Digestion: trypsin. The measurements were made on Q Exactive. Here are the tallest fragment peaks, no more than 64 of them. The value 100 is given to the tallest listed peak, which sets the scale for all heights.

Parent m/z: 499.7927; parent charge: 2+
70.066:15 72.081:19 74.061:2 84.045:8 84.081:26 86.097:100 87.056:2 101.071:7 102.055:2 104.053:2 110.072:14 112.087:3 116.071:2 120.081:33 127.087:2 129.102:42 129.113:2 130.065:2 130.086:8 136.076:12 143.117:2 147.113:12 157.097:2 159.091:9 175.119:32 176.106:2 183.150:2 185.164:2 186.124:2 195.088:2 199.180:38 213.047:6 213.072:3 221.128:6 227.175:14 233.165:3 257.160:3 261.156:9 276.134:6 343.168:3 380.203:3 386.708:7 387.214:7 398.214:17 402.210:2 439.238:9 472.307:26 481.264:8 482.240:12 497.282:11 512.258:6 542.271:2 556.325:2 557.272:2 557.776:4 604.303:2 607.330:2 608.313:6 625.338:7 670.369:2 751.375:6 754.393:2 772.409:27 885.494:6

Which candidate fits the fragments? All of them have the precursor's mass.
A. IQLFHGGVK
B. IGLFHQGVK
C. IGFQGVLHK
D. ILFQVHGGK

Chosen: D (ILFQVHGGK). Compare the matched b and y ions: 3 for A, 2 for B, 2 for C and 9 for D.

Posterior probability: 99%
Ions assigned:
- V immonium, 72.081
- Q-17 immonium, 84.045
- K-17 immonium, 84.081
- L/I immonium, 86.097
- Q immonium, 101.071
- H immonium, 110.072
- F immonium, 120.081
- y1-18, 129.102
- y1-17, 130.086
- y1, 147.113
- y2-18, 186.124
- int. HG, 195.088
- a2, 199.180
- b2, 227.175
- y3, 261.156
- int. FQ, 276.134
- y4-18, 380.203
- y7^2, 386.708
- y4, 398.214
- y5, 497.282
- int. FQVH, 512.258
- y6-17, 608.313
- y6, 625.338
- y7, 772.409
- y8, 885.494